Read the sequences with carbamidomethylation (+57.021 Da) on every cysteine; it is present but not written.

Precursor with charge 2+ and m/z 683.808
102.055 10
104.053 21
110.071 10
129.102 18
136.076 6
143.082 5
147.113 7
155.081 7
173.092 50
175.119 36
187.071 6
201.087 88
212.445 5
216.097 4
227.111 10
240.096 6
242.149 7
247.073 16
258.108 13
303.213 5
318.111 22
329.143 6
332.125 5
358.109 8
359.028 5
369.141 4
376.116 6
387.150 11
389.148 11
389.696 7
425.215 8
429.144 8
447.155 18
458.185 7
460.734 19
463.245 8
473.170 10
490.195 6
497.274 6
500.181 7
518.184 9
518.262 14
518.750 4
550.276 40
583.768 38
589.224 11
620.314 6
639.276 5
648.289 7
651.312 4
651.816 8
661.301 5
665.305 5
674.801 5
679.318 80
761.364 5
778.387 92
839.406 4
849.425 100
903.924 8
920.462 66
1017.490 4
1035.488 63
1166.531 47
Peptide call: AEMDAAVESCKR (almost certain, 99%)
PTMs: only the fixed ones | Formula: C53H91N17O21S2 | Monoisotopic mass: 1365.6017 Da | Intensity explained: 82% | Bonds covered: 11 of 11 | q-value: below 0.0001 | Protein match: Methylmalonate-semialdehyde/malonate-semialdehyde dehydrogenase [acylating], mitochondrial (Aldh6a1, Q9EQ20) | Location: 77-88 | Organism: Mus musculus
Annotated peaks:
175.119: y1
303.213: y2
463.245: y3
550.276: y4
679.318: y5
778.387: y6
389.696: y6++
849.425: y7
425.215: y7++
920.462: y8
460.734: y8++
1035.488: y9
1166.531: y10
583.768: y10++
648.289: y11++
201.087: b2
332.125: b3
447.155: b4
589.224: b6
761.364: y6-NH3
429.144: b4-H2O
500.181: b5-H2O
173.092: a2
674.801: p-H2O++
143.082: AA internal
187.071: DA internal
242.149: AAV internal
247.073: MD internal
258.108: DAA internal
318.111: MDA internal
358.109: EMD-H2O internal
376.116: EMD internal
389.148: MDAA internal
102.055: Imm-E
104.053: Imm-M

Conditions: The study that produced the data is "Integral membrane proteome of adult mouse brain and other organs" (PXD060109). The biological source of the sample is Mus musculus. The sample: genotype: wild type; material: kidney; extract: integral membrane fraction (carbonate-extracted); time: adult. For digestion, trypsin was used.